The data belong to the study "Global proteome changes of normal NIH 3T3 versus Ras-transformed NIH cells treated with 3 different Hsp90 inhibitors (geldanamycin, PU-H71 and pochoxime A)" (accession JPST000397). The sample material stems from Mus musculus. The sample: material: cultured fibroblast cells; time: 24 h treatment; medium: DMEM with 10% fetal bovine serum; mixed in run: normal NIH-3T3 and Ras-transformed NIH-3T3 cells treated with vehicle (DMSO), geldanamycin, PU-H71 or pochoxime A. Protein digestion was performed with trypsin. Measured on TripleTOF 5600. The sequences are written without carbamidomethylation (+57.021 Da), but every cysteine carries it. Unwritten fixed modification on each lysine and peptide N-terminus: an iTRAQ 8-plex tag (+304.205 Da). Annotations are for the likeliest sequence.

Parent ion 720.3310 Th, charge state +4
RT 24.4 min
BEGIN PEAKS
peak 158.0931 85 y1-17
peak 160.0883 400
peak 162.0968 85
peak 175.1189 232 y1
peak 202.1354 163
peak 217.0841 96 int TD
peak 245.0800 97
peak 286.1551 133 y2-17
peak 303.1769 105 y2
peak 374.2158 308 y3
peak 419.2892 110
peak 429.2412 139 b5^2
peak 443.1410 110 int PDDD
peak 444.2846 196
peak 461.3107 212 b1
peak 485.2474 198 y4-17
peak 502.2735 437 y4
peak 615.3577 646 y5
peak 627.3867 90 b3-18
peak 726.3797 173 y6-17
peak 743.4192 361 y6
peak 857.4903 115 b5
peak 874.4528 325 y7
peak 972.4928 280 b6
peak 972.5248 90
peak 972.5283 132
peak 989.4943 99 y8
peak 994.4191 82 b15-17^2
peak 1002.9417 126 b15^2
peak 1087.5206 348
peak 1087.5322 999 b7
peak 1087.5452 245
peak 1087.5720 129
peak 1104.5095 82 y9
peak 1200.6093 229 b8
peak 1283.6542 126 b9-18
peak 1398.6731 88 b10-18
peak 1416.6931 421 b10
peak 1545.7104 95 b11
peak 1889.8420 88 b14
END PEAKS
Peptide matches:
* RPSPDDDLTDEDNDDMQLQAQR 0.99
Mass error: -1.4 ppm; Source protein: E3 ubiquitin-protein ligase NEDD4 (Nedd4, P46935); Residues: 279-300; Taxon: Mus musculus; Residues whose order the peaks leave open: P2-D5, T9-D10, D12-N13